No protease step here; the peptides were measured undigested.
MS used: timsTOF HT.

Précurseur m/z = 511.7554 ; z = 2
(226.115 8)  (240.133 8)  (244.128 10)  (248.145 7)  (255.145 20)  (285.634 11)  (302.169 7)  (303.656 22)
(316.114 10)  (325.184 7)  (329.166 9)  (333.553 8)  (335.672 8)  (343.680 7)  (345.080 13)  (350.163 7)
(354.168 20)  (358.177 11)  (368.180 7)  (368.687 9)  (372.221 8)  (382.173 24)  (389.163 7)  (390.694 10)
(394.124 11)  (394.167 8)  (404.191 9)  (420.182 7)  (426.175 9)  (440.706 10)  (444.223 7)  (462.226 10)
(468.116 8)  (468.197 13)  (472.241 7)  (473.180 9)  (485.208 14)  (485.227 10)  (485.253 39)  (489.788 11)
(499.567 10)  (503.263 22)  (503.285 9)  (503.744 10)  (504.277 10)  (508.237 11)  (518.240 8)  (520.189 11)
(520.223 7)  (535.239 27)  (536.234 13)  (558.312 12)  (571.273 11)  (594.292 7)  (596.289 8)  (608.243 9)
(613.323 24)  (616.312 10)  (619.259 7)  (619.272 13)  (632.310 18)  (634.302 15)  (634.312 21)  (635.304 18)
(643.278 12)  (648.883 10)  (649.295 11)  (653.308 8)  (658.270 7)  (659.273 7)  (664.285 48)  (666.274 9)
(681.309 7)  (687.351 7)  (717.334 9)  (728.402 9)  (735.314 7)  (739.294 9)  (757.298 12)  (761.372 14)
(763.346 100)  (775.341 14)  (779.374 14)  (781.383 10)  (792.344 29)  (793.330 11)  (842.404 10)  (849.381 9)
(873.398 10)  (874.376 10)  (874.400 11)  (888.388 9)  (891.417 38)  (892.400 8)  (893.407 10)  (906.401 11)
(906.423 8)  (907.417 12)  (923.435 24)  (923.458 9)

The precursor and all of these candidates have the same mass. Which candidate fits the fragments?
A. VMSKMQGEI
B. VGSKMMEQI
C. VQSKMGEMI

Option B. b and y ions that find a matching peak: 3 for A, 10 for B and 3 for C.

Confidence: almost certain, 99%
Peaks accounted for: y6 = 779.374, y8 = 923.435, y8^2 = 462.226, b3 = 244.128, b4 = 372.221, b5 = 503.263, b6 = 634.302, b7 = 763.346, b7^2 = 382.173, b8 = 891.417, y6-H2O = 761.372, y7-NH3 = 849.381, y8-NH3 = 906.401, b3-H2O = 226.115, b5-H2O = 485.253, b8-H2O = 873.398, b8-NH3 = 874.376, internal MMEQ = 520.189, internal KMME = 520.223